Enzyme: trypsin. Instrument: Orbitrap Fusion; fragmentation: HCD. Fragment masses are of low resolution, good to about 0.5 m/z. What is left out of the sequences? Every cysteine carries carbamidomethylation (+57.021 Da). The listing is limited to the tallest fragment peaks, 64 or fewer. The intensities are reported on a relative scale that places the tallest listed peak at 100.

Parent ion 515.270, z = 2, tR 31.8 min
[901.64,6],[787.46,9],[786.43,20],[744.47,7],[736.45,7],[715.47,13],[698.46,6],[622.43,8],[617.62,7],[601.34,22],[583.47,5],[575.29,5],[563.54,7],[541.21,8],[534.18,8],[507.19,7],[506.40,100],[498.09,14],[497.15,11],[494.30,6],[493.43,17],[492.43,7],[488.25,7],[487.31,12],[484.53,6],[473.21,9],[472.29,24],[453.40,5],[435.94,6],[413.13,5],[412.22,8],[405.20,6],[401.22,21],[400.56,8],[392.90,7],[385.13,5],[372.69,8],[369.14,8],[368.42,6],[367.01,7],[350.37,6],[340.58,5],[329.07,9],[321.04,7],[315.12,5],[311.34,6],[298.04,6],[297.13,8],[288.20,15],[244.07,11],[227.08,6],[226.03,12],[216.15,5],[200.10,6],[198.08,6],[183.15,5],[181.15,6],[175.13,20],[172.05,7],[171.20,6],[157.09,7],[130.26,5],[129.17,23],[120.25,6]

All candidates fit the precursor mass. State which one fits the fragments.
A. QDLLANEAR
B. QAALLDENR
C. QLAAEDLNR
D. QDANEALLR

D fits best.

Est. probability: 99%
Assignments: y1-18 = 157.09 | y1 = 175.13 | a2 = 216.15 | b2-18 = 226.03 | b2 = 244.07 | y2 = 288.20 | b3-18 = 297.13 | b3 = 315.12 | y3 = 401.22 | b4-17 = 412.22 | y4 = 472.29 | y4 isotope = 473.21 | prec-18^2+ = 506.40 | b5-17 = 541.21 | y5 = 601.34 | y6-17 = 698.46 | y6 = 715.47 | y7 = 786.43 | y7 isotope = 787.46